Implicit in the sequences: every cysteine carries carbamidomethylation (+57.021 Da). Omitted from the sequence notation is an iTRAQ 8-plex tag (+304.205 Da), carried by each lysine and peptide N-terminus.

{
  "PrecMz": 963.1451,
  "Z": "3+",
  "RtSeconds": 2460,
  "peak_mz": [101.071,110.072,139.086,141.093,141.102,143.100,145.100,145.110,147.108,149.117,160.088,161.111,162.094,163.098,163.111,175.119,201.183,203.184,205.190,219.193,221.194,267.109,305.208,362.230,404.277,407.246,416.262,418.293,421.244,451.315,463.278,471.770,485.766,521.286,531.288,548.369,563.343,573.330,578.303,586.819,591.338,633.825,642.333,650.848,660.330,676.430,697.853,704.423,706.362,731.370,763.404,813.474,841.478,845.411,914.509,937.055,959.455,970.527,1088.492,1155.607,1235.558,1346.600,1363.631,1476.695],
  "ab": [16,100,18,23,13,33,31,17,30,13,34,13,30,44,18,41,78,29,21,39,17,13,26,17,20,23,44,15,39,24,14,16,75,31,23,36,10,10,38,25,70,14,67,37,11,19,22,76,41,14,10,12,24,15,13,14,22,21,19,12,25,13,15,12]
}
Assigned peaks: 175.119 (y1), 416.262 (y3), 531.288 (y4), 660.330 (y5), 731.370 (y6), 845.411 (y7), 959.455 (y8), 1088.492 (y9), 1235.558 (y10), 1363.631 (y11), 1476.695 (y12), 362.230 (b1), 463.278 (b2), 591.338 (b3), 704.423 (b4), 841.478 (b5), 421.244 (b5^2+), 970.527 (b6), 485.766 (b6^2+), 521.286 (b7^2+), 1155.607 (b8), 578.303 (b8^2+), 642.333 (b9^2+), 706.362 (b10^2+), 1346.600 (y11-NH3), 573.330 (b3-H2O), 633.825 (b9-NH3^2+), 697.853 (b10-NH3^2+), 563.343 (a3), 676.430 (a4), 267.109 (int(HE)), 101.071 (immonium Q), 110.072 (immonium H)
ID: GTQLHEANQQLQFENNAEDLQR (0.99)
Modified residues: only the fixed ones
Monoisotopic mass: 2886.4163 Da
Precursor error: -1.0 ppm
Intensity explained: 56%
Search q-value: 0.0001
Protein: Spectrin alpha chain, erythrocytic 1 (SPTA1, P02549)
Order not fixed by the main ion series: L20-Q21

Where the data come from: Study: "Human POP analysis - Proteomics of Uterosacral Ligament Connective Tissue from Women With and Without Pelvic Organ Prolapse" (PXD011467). Sampled organism(s): Homo sapiens. Recorded for this sample: material: uterosacral ligament connective tissue. Peptides were generated by digestion with trypsin. The peptides were measured on Q Exactive.